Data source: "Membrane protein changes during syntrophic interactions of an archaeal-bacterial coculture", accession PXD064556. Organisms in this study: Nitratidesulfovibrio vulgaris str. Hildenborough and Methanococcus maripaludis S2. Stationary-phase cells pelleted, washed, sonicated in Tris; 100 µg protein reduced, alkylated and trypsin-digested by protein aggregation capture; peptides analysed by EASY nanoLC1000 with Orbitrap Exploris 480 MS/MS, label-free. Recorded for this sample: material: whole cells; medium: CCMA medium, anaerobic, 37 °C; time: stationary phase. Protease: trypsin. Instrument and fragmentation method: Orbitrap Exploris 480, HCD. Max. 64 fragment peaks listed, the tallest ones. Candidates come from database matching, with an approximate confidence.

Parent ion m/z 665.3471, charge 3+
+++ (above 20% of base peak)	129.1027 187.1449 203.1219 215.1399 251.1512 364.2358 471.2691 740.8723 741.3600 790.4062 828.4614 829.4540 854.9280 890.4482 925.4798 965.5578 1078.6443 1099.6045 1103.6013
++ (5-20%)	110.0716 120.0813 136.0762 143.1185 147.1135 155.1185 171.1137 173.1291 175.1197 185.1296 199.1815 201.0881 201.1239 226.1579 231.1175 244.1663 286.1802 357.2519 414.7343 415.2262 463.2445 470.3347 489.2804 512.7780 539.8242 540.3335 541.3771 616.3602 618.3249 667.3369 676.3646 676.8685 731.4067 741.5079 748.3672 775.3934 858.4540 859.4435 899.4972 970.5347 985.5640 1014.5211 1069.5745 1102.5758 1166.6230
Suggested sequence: TLAEVFYNDPGRQTAVGR
Posterior probability: 0.90
Mods: none | Monoisotopic mass: 1993.0017 Da | Precursor error: +8.9 ppm | Bond coverage: 7 of 17 | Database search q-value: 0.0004 | Source protein: Methyl-accepting chemotaxis protein (DVU_1869, Q72AX1) | Precursor neutral mass: 1993.019 Da | Order not shown by the fragments: T1-L2, Y7-D9, P10-G17
Annotation: immonium F 120.0813 | immonium Y 136.0762 | y(1) 175.1197 | a(2) 187.1449 | b(2) 215.1399 | b(3) 286.1802 | y(9)²⁺ 471.2691 | y(12)²⁺ 667.3369 | y(13)²⁺ 740.8723 | y(14)²⁺ 790.4062 | y(15)²⁺ 854.9280 | y(16)²⁺ 890.4482